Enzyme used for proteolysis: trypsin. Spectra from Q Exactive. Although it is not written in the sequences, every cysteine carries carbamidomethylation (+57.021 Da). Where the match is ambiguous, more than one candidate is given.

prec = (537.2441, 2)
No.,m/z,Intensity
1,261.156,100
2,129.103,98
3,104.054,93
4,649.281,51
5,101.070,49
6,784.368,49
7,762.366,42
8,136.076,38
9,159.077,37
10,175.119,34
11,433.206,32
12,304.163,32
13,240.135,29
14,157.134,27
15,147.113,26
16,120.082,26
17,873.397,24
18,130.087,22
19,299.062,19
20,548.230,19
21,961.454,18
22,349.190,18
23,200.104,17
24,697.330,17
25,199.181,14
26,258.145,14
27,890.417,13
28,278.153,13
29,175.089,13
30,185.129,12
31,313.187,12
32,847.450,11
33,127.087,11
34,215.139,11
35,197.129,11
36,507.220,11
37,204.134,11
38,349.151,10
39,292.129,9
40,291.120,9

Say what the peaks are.
y1 +K = 147.11; y2 +M = 278.15; y3 +A = 349.19; y6 +GYQ = 697.33; y7 +S = 784.37; b2 +SA = 159.08; y1-H2O = 129.10; y1-NH3 = 130.09; int(GYQ) = 349.15; Q immonium = 101.07; M immonium = 104.05; Y immonium = 136.08

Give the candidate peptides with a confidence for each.
#1 SAMSGYQAMK - 99%
Apparently also in the isolation window: LAQLTDEER/2 at m/z 537.78, with y1 = 175.12; b2 = 185.13; y2 = 304.16; b3 = 313.19; y3 = 433.21; y4 = 548.23; y5 = 649.28; y6 = 762.37; y7 = 890.42; y8 = 961.45